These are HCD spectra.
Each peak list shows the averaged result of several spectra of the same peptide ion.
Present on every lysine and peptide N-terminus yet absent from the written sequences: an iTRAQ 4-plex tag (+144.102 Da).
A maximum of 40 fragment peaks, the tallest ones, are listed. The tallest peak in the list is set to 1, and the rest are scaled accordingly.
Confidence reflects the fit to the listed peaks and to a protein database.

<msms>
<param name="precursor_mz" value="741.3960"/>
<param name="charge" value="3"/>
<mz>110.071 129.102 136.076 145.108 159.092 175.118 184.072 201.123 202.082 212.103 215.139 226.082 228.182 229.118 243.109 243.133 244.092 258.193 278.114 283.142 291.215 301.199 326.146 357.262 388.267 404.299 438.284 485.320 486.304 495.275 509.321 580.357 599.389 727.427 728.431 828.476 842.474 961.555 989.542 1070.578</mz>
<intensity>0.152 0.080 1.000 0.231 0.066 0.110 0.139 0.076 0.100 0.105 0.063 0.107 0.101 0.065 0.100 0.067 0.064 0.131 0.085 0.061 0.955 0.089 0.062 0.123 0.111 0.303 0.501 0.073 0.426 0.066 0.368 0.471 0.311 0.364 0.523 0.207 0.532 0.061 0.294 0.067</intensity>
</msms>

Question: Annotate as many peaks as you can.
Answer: {"291.215": "y1 +K", "438.284": "y2 +F", "509.321": "y3 +A", "580.357": "y4 +A", "727.427": "y5 +F", "828.476": "y6 +T", "1070.578": "y8 +NQ", "258.193": "b1 +I", "357.262": "b2 +V", "486.304": "b3 +E", "599.389": "b4 +L", "728.431": "b5 +E", "842.474": "b6 +N", "989.542": "b7 +F", "961.555": "a7", "201.123": "int VE-CO", "215.139": "int EL-CO", "226.082": "int EN-H2O", "229.118": "int VE", "243.109": "int NQ", "243.133": "int EL", "244.092": "int EN", "278.114": "int YN", "136.076": "imm(Y)", "145.108": "tag ion"}

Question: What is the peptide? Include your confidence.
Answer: IVELENFYNQTFAAFK
Reliability: 99%

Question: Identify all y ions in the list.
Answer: y1, y2, y3, y4, y5, y6 and y8.

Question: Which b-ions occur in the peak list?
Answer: b1, b2, b3, b4, b5, b6 and b7.

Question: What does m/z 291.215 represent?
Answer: The peak at m/z 291.215 comes from y1, that is, the last residue (K), charge 1+.